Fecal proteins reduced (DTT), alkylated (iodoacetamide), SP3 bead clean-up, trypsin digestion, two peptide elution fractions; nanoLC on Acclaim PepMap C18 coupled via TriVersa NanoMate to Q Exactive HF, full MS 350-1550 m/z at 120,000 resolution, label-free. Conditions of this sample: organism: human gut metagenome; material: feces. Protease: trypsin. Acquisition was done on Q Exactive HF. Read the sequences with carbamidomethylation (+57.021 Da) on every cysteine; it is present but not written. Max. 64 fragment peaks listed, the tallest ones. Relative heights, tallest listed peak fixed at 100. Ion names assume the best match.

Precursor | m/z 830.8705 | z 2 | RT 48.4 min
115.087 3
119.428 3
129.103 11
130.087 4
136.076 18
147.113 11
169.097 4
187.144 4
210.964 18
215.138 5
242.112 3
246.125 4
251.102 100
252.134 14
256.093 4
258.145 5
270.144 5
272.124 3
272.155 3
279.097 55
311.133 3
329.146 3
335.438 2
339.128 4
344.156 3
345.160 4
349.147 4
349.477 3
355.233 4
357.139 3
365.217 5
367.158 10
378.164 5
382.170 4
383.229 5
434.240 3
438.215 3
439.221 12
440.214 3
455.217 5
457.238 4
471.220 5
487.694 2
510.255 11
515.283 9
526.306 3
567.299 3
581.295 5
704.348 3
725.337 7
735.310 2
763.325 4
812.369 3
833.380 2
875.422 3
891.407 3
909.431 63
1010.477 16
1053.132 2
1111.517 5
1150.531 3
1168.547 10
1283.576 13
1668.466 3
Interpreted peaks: 129.10 = y1-H2O; 130.09 = y1-NH3; 136.08 = imm(Y); 147.11 = y1; 242.11 = internal-PSG; 251.10 = a2; 258.15 = y2-H2O; 272.12 = internal-VDG; 279.10 = b2; 329.15 = internal-PSGS; 378.16 = b3; 439.22 = y3; 455.22 = y9^2; 471.22 = internal-PSGSAA; 510.26 = y4; 581.30 = y5; 725.34 = y7; 812.37 = y8; 891.41 = y9-H2O; 909.43 = y9; 1010.48 = y10; 1111.52 = y11; 1150.53 = y12-H2O; 1168.55 = y12; 1283.58 = y13
Top candidate: DYVDGTTPSGSAAYEK - near certain
Mods: none
Monoisotopic mass: 1659.7264 Da
Matched intensity: 69%
Bond coverage: 12 of 15
Measured neutral mass: 1659.726 Da
Order not fixed by the main ion series: D1-Y2, G10-S11, Y14-E15